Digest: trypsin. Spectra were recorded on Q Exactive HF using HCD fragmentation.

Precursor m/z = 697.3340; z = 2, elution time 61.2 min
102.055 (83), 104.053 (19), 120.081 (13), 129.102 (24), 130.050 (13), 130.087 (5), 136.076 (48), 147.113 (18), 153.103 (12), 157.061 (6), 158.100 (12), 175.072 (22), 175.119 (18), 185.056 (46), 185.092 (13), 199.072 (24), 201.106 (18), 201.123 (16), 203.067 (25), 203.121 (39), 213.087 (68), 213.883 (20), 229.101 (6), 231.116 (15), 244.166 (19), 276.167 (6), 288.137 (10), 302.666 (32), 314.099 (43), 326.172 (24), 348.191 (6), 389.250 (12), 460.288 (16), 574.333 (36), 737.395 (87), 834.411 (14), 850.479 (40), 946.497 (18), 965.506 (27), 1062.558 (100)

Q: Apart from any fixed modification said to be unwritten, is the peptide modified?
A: No, there is none to report.

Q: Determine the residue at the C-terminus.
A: Arginine, i.e. R.

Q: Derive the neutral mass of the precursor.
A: 1392.653 Da. Working: subtract the proton mass 1.00728 from the m/z, then multiply by 2.

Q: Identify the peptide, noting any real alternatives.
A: {"DSEPDIYNAITR": 0.99}

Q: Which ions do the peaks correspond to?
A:
- 102.055: Imm-E
- 136.076: Imm-Y
- 175.072: a2+
- 175.119: y1+
- 185.056: b2-H2O+
- 185.092: int PD-CO
- 203.067: b2+
- 213.087: int PD
- 276.167: y2+
- 314.099: b3-H2O+
- 326.172: int PDI
- 389.250: y3+
- 460.288: y4+
- 574.333: y5+
- 737.395: y6+
- 850.479: y7+
- 965.506: y8+
- 1062.558: y9+

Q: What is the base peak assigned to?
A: The signal at m/z 1062.558 is annotated y9+: the last 9 residues (PDIYNAITR), charge 1+.